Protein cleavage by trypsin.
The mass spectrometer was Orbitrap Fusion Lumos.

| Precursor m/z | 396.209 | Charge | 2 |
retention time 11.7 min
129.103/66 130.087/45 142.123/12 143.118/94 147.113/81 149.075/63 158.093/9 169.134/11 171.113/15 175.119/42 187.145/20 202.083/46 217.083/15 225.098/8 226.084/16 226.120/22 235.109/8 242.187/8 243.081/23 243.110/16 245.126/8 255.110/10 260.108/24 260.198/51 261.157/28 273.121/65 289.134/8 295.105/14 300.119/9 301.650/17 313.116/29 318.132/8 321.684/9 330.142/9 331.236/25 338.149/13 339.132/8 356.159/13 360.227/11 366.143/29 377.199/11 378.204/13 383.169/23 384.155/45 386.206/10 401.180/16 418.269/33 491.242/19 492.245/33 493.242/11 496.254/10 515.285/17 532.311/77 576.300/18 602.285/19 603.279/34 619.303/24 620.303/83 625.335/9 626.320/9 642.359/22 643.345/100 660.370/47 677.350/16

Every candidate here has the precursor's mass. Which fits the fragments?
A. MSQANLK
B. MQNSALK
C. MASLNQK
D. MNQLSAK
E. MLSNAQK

Answer: B

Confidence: confident, 99%
Fragment assignments:
y(1)-H2O 129.10
y(1)-NH3 130.09
y(1) 147.11
y(2)-H2O 242.19
b(2)-NH3 243.08
internal NSA-H2O 255.11
b(2) 260.11
y(2) 260.20
internal NSA 273.12
y(6)-H2O^2 321.68
internal QNS 330.14
y(3) 331.24
internal NSAL 386.21
internal QNSA 401.18
y(4) 418.27
y(5)-NH3 515.29
y(5) 532.31
y(6)-H2O 642.36
y(6)-NH3 643.35
y(6) 660.37